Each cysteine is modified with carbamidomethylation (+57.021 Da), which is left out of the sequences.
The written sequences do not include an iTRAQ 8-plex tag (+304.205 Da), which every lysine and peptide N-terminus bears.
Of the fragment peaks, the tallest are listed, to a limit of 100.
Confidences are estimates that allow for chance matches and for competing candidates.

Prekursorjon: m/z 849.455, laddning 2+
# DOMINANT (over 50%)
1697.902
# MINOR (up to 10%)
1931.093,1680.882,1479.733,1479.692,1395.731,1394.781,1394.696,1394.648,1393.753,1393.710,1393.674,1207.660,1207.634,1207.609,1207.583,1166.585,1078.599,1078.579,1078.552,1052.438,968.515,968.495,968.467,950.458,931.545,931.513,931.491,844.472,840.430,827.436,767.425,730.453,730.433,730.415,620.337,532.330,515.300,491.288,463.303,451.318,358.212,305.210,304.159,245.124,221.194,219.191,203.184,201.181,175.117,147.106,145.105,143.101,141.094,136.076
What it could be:
* WEFSNPTPFIR (confidence 99%)
Chemical formula: C74[13C]7H116N19[15N]O20 | Monoisotopic mass: 1696.8880 Da | Backbone bonds with an ion: 7 of 10 | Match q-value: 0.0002 | Observed mass: 1696.895 Da
What each peak is: 175.117 = y1; 358.212 = int PFI; 463.303 = a1; 491.288 = b1; 515.300 = y4-NH3; 532.330 = y4; 620.337 = b2; 730.433 = y6; 827.436 = y7-NH3; 840.430 = parent-H2O 2+; 844.472 = y7; 931.491 = y8; 950.458 = b5-H2O; 968.467 = b5; 1078.579 = y9; 1166.585 = b7; 1207.609 = y10; 1393.674 = b9-NH3; 1697.902 = parent

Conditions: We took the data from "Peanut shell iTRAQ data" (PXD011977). Species of origin: Arachis hypogaea. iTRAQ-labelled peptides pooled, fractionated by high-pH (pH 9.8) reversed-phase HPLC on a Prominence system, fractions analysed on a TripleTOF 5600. Recorded for this sample: run type: fraction series; material: shell; extract: high-pH reversed-phase peptide fraction; itraq channels: mixed treatment conditions. Enzyme: trypsin. Instrument used: TripleTOF 5600.